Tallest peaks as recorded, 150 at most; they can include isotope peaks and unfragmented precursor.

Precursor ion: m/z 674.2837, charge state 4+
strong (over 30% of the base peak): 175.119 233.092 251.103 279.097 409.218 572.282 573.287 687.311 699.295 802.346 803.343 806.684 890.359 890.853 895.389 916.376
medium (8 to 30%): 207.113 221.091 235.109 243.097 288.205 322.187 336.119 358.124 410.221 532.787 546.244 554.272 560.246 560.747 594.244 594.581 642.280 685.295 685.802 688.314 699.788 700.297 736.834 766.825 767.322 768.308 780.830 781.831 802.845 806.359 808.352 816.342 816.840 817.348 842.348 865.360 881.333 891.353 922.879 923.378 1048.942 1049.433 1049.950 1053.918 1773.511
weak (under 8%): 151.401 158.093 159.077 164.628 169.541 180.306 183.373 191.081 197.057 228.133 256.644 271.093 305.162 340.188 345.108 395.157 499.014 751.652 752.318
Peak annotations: 158.093 = y1-NH3 | 175.119 = y1 | 207.113 = internal-YA-CO | 221.091 = internal-YG | 235.109 = internal-YA | 251.103 = a2 | 279.097 = b2 | 305.162 = y2-NH3 | 322.187 = y2 | 336.119 = internal-DYG | 409.218 = y3 | 410.221 = y3 iso1 | 554.272 = y4-H2O | 572.282 = y4 | 573.287 = y4 iso1 | 687.311 = y5 | 688.314 = y5 iso1 | 802.346 = y6 | 803.343 = y6 iso1 | 890.359 = y14^2 | 890.853 = y14^2 iso1 | 891.353 = y14^2 iso2 | 916.376 = y7 | 1048.942 = y17^2
Sequences that fit: {"YDYGVGLFPFAEYAFNDDYSFR with a potassium ion in place of a proton (+37.956 Da) (unlocalised)": "strong"}
Source protein: Uncharacterized protein (B9G79_09075, A0A1Z3NDC5); Taxon: Bdellovibrio bacteriovorus

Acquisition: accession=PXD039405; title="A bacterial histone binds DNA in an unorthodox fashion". Digestion: trypsin. For these spectra the fragmentation method was HCD.